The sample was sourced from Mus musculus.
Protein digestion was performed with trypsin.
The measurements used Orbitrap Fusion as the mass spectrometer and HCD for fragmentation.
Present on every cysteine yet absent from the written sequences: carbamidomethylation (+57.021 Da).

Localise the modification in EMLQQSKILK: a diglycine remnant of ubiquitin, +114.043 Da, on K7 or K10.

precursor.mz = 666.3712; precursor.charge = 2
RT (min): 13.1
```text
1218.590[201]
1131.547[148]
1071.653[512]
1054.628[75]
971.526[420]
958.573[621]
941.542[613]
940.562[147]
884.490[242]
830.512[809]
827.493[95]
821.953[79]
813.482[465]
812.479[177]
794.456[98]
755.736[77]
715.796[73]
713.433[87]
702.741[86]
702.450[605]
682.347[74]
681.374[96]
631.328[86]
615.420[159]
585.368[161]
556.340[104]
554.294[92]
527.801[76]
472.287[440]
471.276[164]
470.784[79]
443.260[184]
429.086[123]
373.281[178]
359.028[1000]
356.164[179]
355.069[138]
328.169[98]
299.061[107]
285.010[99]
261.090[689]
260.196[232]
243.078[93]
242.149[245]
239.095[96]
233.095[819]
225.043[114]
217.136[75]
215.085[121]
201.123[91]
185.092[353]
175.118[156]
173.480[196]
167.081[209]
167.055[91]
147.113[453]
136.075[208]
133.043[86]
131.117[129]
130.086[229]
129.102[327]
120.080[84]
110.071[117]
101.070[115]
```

Checked against y1 at 147.113, y2 at 260.196 and y3 at 373.281: K7 fits, no fit for K10. Site = K7; peptide = EMLQQSK[GG]ILK.

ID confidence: 0.99
Annotated peaks: 101.070 = imm(Q), 129.102 = y1-H2O, 130.086 = y1-NH3, 147.113 = y1, 233.095 = a2, 242.149 = int. LQ, 243.078 = b2-H2O, 260.196 = y2, 261.090 = b2, 356.164 = b3-H2O, 373.281 = y3, 443.260 = int. SK[GG]I, 470.784 = y7-H2O++, 471.276 = y7-NH3++, 615.420 = y4, 702.450 = y5, 813.482 = y6-NH3, 830.512 = y6, 940.562 = y7-H2O, 941.542 = y7-NH3, 958.573 = y7, 1054.628 = y8-NH3, 1071.653 = y8